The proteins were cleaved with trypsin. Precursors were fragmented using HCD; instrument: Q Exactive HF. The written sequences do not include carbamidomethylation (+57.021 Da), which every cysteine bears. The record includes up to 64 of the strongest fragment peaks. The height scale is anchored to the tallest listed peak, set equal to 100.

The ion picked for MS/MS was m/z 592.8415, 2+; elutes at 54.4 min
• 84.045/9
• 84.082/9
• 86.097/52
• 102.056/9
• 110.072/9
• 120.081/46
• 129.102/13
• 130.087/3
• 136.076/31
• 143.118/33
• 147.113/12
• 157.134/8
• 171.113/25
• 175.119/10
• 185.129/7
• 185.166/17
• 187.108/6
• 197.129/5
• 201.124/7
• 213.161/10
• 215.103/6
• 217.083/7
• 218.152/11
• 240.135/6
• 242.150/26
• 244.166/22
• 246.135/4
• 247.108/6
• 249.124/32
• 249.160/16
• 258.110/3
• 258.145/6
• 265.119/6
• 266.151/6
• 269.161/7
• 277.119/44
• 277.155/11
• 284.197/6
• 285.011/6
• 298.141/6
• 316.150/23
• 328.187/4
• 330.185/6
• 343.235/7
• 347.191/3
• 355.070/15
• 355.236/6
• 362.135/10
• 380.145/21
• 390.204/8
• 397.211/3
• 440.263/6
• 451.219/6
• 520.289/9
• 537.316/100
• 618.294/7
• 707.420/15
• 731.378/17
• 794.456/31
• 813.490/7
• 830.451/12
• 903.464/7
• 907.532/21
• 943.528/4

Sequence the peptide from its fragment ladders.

The precursor has m/z 592.8415 and charge 2+, which gives a neutral mass of 1183.668 Da.

Starting from water plus a proton (19.018), the y series reads from the C-terminus:
y1 147.113: +128.095 = K
y2 244.166: +97.053 = P
y3 343.235: +99.069 = V
y5 618.294: +275.059 = perhaps C(+57.02) + D (order unknown)
y6 731.378: +113.084 = L/I
y7 830.451: +99.073 = V
y8 943.528: +113.077 = L/I
What remains between the final y ion and the whole peptide (MH+)? 241.15 = perhaps L/I + Q (order unknown)

b series, read from the N-terminus, beginning at a proton (1.007):
b2 171.113: +170.106 = perhaps A + V, or G + L/I (order unknown)
b3 242.150: +71.037 = A
b4 355.236: +113.086 = L/I

These singly charged ions give only part of the sequence: [gap 170.106]ALVL[gap 275.059]VPK. L stands for leucine or isoleucine, which have the same mass.

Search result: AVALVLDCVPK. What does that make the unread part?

Gap 170.106 -> AV (170.106)
Gap 275.059 -> DC[Carbamidomethyl] (275.058)
Its calculated mass is 1183.663 Da, and the precursor gives 1183.668.

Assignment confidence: 0.99
Peak annotations: 147.113 = y1+, 244.166 = y2+, 343.235 = y3+, 618.294 = y5+, 731.378 = y6+, 830.451 = y7+, 943.528 = y8+, 171.113 = b2+, 242.150 = b3+, 355.236 = b4+, 129.102 = y1-H2O+, 130.087 = y1-NH3+, 143.118 = a2+, 284.197 = internal VAL, 328.187 = internal VLD, 84.082 = imm K-NH3, 86.097 = imm L/I